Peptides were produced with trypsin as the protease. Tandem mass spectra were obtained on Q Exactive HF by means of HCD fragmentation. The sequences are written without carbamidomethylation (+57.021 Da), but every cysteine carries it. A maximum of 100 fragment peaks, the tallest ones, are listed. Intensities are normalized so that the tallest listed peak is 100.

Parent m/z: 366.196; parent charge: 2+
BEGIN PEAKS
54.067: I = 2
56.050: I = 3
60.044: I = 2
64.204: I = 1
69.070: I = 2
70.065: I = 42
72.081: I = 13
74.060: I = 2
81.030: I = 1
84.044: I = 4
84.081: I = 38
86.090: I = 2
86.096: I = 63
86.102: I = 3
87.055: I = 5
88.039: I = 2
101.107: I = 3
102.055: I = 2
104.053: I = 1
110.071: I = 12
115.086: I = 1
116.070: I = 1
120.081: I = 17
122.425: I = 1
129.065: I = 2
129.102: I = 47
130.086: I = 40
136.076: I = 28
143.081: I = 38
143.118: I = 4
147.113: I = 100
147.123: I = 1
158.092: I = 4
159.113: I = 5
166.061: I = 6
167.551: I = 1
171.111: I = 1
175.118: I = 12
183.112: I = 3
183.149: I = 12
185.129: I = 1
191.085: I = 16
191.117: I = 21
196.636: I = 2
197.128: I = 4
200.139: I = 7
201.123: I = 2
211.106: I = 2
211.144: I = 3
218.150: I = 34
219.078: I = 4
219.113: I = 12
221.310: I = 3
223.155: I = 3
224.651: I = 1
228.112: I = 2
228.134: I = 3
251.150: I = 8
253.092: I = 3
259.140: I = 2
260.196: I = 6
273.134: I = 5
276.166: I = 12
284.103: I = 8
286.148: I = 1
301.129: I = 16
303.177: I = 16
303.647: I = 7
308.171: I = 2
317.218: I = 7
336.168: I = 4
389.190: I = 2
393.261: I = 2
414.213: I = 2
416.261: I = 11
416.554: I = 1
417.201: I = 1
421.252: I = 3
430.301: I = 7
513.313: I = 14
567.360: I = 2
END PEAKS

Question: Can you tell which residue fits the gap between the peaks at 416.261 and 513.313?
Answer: The peaks are 97.052 apart, matching proline (P) with residue mass 97.053.

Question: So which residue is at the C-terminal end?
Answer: Residue: arginine (R).

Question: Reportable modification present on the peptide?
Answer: None to report.

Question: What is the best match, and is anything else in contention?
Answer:
#1 SMPLGAR (prob. 90%)

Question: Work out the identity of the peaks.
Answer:
a1: 60.04
imm. P: 70.07
imm. L/I: 86.10
imm. M: 104.05
y1-NH3: 158.09
y1: 175.12
a2: 191.09
b2: 219.08
y3-NH3: 286.15
y3: 303.18
y4: 416.26
y5: 513.31

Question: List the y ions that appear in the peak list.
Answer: y1, y3, y4 and y5.

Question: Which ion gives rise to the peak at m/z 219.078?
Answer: The signal at m/z 219.078 is annotated b2: the first 2 residues (SM), charge 1+.

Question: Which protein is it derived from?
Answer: Aurora kinase C (AURKC, Q9UQB9, Homo sapiens), residues 261 to 267; number of other genes with the same peptide: 1.

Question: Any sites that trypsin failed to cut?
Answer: It has none.